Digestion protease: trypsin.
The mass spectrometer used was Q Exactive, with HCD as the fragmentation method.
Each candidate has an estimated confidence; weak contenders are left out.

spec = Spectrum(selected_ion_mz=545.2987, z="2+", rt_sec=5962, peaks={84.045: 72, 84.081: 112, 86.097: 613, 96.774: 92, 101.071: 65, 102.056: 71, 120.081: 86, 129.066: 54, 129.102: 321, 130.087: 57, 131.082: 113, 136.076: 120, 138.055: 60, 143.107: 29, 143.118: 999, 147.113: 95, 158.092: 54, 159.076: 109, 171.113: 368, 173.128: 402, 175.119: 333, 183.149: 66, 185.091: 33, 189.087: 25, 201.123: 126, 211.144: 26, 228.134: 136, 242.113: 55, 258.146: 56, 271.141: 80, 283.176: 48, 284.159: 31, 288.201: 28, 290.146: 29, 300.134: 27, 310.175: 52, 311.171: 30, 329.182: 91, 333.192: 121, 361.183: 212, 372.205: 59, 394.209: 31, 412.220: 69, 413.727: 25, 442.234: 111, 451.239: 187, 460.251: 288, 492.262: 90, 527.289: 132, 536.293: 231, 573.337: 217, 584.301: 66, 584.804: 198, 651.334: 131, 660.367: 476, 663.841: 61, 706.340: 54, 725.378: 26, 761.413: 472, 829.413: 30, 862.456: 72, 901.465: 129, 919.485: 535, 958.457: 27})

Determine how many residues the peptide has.
Peptide length = 11 residues.

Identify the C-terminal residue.
Arginine, i.e. R.

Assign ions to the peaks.
143.118 a2; 86.097 imm L/I; 919.485 y9; 660.367 y6; 761.413 y7; 173.128 int. SL-28; 171.113 b2; 175.119 y1; 460.251 y4; 536.293 parent-18^2; 573.337 y5; 361.183 y3; 451.239 y9-18^2; 228.134 b3; 901.465 y9-18; 201.123 int. SL; 131.082 int. GT-28; 159.076 int. GT; 329.182 b4; 862.456 y8; 412.220 b5-18; 372.205 y7-18^2; 158.092 y1-17; 311.171 b4-18; 290.146 y2; 189.087 int. TS

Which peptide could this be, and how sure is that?
GLGTTSLVADR
Estimated confidence: 0.99

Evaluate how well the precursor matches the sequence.
Theoretical m/z = 545.2986, thus error = +0.2 ppm.

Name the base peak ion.
m/z 143.118 corresponds to a2, i.e. the first 2 residues (GL), charge 1+, minus CO.

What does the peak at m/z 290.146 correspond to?
m/z 290.146 is assigned as y2, that is, the last 2 residues (DR), charge 1+.